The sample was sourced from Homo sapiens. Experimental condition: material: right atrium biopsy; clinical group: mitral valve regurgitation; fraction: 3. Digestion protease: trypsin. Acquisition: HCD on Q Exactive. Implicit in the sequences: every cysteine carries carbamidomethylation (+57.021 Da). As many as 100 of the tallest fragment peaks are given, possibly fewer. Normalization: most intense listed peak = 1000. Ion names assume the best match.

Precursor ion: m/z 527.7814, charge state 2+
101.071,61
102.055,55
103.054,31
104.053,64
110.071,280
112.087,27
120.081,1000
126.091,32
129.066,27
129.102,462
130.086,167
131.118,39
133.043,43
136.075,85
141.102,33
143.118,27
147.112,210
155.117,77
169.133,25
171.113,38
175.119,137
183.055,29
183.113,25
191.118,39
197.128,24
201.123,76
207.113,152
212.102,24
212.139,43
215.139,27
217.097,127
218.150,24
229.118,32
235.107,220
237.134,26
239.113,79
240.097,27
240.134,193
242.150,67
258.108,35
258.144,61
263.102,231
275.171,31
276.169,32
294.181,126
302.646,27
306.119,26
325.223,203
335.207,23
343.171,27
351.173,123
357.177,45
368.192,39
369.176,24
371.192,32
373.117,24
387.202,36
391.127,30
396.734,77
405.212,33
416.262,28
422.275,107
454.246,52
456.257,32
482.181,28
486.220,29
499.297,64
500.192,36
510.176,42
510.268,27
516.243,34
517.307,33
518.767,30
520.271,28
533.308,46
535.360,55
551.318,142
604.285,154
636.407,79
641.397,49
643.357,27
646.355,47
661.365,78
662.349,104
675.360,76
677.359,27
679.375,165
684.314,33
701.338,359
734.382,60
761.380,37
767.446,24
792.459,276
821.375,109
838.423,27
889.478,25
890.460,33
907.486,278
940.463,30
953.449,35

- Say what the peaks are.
  147.112 [y1 +K], 294.181 [y2 +F], 422.275 [y3 +K], 551.318 [y4 +E], 679.375 [y5 +Q], 792.459 [y6 +L], 396.734 [y6(2+)], 907.486 [y7 +D], 454.246 [y7(2+)], 263.102 [b2 +FD], 761.380 [b6], 129.102 [y1-18], 130.086 [y1-17], 276.169 [y2-18], 533.308 [y4-18], 661.365 [y5-18], 662.349 [y5-17], 889.478 [y7-18], 890.460 [y7-17], 235.107 [a2], 201.123 [internal-DL-28], 229.118 [internal-DL], 240.097 [internal-QE-18], 240.134 [internal-EK-18], 242.150 [internal-LQ], 258.108 [internal-QE], 258.144 [internal-EK], 357.177 [internal-DLQ], 371.192 [internal-LQE], 387.202 [internal-EKF-18], 405.212 [internal-EKF], 486.220 [internal-DLQE], 101.071 [imm Q], 102.055 [imm E], 120.081 [imm F]

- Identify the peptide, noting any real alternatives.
  FDLQEKFK (0.99)